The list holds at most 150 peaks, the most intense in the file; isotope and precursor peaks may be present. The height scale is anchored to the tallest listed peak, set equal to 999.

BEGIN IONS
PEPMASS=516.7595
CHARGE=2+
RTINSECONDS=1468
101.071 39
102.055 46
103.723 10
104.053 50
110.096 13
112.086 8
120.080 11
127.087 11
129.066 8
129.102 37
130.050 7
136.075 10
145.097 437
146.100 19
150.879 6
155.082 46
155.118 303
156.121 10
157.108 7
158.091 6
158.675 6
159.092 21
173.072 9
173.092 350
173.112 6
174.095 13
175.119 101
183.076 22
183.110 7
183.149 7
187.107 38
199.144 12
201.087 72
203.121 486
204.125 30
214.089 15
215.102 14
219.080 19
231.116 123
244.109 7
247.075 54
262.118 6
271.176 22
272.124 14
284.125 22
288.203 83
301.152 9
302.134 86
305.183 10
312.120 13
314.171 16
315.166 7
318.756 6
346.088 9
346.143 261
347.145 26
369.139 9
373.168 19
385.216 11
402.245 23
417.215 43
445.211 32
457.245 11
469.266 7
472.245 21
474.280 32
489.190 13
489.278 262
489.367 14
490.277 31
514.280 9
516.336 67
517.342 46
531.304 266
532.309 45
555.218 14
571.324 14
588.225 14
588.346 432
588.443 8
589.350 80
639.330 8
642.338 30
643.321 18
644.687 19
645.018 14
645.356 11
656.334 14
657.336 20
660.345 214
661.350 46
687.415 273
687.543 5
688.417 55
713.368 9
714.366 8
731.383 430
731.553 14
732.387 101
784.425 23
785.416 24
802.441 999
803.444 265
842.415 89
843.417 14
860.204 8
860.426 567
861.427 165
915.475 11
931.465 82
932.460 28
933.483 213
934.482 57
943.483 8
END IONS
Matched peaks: y1 +R (175.119); y2 +L (288.203); y3 +W (474.280); y4 +G (531.304); y5 +E (660.345); y6 +A (731.383); y7 +E (860.426); y8 +A (931.465); b2 +TA (173.092); b3 +E (302.134); b4 +A (373.168); y1-H2O (157.108); y1-NH3 (158.091); y2-NH3 (271.176); y4-NH3 (514.280); y5-H2O (642.338); y5-NH3 (643.321); y6-H2O (713.368); y7-H2O (842.415); b2-H2O (155.082); b3-H2O (284.125); a2 (145.097); internal AE-H2O (183.076); internal AE (201.087); internal GW (244.109); internal AEA (272.124); immonium E (102.055); immonium R-NH3 (112.086); immonium W (159.092); a2 isotope (146.100); b2 isotope (174.095); y4 isotope (532.309); y5 isotope (661.350); y6-H2O isotope (714.366); y6 isotope (732.387); y7-H2O isotope (843.417); y7 isotope (861.427); y8 isotope (932.460)
Assignment: TAEAEGWLR
ID confidence: confident
Precursor error: +0.8 ppm
Intensity explained: 42%
Backbone bonds with an ion: 8 of 8
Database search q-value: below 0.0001
Source protein: Glucose-6-phosphate isomerase (pgi, B2UNS2)
Species: Akkermansia muciniphila
Observed mass: 1031.504 Da
Order not shown by the fragments: none
Looks chimeric with: VMDVVSNLR [z=2] - b2 (231.116); b3 (346.143); y3 (402.245); b4 (445.211); y4 (489.278); y5 (588.346); y6 (687.415); y7 (802.441); y8 (933.483)

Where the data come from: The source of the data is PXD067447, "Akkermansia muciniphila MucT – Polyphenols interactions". The analysed material came from Akkermansia muciniphila ATCC BAA-835. Experimental condition: strain: MucT (ATCC BAA-835); material: cells; medium: basal medium; treatment: vehicle control; time: 12 h. Digestion protease: trypsin. Instrument: Orbitrap Exploris 480; fragmentation: HCD.